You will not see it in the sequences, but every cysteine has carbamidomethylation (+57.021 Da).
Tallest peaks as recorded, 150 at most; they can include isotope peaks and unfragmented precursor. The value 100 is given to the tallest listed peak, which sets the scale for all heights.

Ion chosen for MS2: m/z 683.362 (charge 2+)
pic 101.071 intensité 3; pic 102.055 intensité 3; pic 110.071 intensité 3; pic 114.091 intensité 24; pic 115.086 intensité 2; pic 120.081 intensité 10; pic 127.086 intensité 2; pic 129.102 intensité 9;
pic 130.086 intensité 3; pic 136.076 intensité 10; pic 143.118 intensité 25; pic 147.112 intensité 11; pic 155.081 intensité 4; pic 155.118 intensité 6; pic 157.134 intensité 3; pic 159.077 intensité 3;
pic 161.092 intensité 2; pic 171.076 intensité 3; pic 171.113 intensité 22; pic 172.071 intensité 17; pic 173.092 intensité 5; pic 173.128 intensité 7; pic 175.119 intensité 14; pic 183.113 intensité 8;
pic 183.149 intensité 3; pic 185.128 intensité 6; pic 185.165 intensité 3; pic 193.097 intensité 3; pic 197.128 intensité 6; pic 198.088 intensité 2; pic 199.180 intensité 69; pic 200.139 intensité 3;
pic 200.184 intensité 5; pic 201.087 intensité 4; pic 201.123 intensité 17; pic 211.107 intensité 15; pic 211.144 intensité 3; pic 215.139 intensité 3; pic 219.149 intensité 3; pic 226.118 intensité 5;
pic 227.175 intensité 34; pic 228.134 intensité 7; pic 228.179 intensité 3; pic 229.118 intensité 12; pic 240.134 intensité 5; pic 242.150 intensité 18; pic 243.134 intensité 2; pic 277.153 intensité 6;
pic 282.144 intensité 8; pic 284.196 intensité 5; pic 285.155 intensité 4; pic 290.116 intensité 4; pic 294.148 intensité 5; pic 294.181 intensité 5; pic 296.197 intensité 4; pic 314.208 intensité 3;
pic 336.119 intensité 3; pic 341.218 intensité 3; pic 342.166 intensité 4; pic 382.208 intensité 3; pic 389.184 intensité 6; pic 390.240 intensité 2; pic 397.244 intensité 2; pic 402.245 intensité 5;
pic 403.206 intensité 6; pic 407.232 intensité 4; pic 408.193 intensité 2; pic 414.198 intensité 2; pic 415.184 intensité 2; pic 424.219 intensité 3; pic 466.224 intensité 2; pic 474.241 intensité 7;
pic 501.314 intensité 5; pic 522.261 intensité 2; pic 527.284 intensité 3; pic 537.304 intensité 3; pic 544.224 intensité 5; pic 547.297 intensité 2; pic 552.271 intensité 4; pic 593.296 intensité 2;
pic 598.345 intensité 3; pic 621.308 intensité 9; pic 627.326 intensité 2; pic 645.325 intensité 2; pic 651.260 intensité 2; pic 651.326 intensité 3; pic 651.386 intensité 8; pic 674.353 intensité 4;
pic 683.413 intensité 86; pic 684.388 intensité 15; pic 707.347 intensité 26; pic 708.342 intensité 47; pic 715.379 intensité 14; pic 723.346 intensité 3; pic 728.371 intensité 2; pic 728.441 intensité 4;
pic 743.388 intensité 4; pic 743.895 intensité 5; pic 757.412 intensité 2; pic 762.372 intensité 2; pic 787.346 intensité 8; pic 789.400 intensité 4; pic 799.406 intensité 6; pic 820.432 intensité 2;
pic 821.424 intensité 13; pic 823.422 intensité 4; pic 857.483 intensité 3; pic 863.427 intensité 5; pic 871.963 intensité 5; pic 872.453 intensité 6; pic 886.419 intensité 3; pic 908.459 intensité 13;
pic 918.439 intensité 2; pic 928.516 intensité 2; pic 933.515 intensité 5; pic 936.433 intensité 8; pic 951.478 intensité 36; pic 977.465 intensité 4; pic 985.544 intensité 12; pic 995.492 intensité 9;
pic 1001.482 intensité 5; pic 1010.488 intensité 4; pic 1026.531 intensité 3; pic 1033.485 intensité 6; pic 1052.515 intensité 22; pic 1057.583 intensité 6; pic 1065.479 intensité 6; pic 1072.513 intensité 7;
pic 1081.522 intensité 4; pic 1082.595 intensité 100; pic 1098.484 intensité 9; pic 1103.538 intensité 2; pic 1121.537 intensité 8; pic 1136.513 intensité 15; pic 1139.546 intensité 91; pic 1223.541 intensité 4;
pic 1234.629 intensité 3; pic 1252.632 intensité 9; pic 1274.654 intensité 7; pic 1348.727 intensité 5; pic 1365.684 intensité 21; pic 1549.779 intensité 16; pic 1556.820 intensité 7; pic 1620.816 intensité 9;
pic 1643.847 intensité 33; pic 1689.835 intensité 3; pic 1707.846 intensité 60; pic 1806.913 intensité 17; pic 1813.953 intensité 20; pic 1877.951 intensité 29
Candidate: ILSGSSISFAGGNR [99%]
Modifications: none
Formula: C58H96N18O20
Backbone bonds with an ion: 11 of 13
Neutral mass: 1364.709 Da
Order not fixed by the main ion series: G11-N13
Matched peaks:
y_12	1139.546
a_2	199.180
y_7	708.342
b_2	227.175
y_11	1052.515
y_1	175.119
y_9	908.459
y_8	821.424
immonium F	120.081
y_6	621.308
y_10	995.492
y_13	1252.632
y_12-H2O	1121.537
y_5	474.241
y_4	403.206
a_2 M+1	200.184
precursor-H2O++	674.353
b_3-H2O	296.197
y_13-H2O	1234.629
b_3	314.208
b_2 M+1	228.179
b_6-H2O	527.284

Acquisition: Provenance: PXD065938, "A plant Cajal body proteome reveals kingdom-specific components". organism=Nicotiana benthamiana. Sample details: material: leaf nuclear fractions and isolated Cajal bodies; extract: fluorescence-activated sorted nuclei and particles, crosslink reversed; method: label-free, Orbitrap Exploris 480, top20 HCD; pooled peak list. Peptides were produced with trypsin as the protease. Multiply charged fragments may be listed at their singly charged m/z, since the data were charge-deconvoluted.